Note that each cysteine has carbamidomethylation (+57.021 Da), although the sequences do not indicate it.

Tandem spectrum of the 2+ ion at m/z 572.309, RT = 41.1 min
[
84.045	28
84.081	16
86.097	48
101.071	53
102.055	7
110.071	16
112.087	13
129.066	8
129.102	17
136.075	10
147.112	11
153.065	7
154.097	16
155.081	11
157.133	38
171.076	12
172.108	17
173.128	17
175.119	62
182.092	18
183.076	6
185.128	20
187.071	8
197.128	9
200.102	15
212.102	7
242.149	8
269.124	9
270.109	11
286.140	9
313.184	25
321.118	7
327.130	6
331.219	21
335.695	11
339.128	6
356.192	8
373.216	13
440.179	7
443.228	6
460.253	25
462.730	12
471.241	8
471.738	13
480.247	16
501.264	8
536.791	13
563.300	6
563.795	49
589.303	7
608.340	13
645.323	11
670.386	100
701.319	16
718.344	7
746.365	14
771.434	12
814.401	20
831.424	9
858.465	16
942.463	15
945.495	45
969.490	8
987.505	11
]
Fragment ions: 175.119 [y1 +R] | 331.219 [y2 +R] | 589.303 [y4 +EE] | 718.344 [y5 +E] | 831.424 [y6 +L] | 480.247 [y7²⁺ +Q] | 536.791 [y8²⁺ +L] | 185.128 [b2 +AL] | 313.184 [b3 +Q] | 969.490 [b8] | 443.228 [y3-NH3] | 701.319 [y5-NH3] | 814.401 [y6-NH3] | 942.463 [y7-NH3] | 471.241 [y7-H2O²⁺] | 471.738 [y7-NH3²⁺] | 157.133 [a2] | 563.300 [parent-H2O²⁺] | 563.795 [parent-NH3²⁺] | 84.045 [imm(E-H2O)] | 86.097 [imm(L/I)] | 101.071 [imm(Q)] | 102.055 [imm(E)] | 112.087 [imm(R-NH3)]
Proposed peptide: ALQLEEERR
Posterior probability: 99%
Alternative assignments: n/a
Share of listed intensity explained: 47%; Bond coverage: 7 of 8; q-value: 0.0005; Protein: Ezrin (Ezr, P26040); Protein positions: 372-380; Protein's organism: Mus musculus; Measured neutral mass: 1142.603 Da; Residues the ladder does not order: none

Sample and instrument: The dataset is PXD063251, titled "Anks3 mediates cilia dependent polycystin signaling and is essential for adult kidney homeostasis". Organism(s): Mus musculus. Recorded for this sample: strain: Pkd1 flox/flox; Pax8rtTA; TetOCre; material: primary kidney cell culture; extract: anti-Anks3 immunoprecipitate, 75 kDa gel band. Proteolysis was carried out with trypsin. What were the spectra measured on? Q Exactive Plus.